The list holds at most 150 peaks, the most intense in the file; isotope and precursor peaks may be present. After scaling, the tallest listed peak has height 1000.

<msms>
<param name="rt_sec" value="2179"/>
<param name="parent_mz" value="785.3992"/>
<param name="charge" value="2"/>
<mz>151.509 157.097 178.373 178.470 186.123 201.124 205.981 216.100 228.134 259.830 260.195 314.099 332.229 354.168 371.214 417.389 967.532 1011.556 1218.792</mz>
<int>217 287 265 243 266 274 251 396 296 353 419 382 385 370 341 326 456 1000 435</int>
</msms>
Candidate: GVDDTAAANFYLGKK - 0.60
Ions assigned: b2 (157.10), y3 (332.23), y9 (1011.56)

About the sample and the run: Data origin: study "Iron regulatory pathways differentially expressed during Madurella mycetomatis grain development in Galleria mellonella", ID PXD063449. The sample is from Madurella mycetomatis. Conditions of this sample: strain: MM55; material: mycelia; treatment: iron limitation; time: 7 days; medium: iron-deplete yeast nitrogen base with glucose and glutamine, pH 6.5; extract: SDS lysate, FASP tryptic digest. The protease used was trypsin. The instrument in this experiment was Q Exactive; ions were fragmented by HCD.